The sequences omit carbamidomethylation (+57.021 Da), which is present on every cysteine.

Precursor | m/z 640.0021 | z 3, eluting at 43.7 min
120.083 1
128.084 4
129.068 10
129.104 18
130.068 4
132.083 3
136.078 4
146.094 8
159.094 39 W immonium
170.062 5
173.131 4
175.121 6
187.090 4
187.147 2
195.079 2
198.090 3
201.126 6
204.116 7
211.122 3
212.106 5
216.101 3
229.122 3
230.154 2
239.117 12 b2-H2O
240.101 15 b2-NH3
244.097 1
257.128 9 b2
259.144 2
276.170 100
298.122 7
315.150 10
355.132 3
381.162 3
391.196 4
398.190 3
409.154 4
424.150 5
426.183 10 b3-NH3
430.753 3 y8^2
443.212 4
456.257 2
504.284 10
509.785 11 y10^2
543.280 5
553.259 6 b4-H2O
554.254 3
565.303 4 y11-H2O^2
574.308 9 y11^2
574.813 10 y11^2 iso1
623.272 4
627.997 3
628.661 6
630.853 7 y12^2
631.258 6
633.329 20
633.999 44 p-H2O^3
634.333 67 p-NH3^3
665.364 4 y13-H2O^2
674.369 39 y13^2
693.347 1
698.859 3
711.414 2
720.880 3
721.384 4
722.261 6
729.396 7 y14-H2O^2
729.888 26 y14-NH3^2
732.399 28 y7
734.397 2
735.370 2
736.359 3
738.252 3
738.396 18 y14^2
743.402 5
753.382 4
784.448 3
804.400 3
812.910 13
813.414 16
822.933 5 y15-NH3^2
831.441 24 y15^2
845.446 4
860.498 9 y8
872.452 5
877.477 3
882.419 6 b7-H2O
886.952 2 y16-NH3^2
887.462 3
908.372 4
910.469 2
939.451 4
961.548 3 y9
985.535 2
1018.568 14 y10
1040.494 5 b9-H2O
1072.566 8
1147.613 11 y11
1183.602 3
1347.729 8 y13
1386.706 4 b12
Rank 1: QQWQSIEGTKLSITQ(deam)AV (prob. 99%)
Mods: deamidation on Q15
Formula: C84H136N22O29
Precursor mass error: +0.1 ppm
Cleavages seen: 10 of 16
Order taken from the database: L11-S12, I13-V17

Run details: Sample species: Homo sapiens. Fragmented using HCD.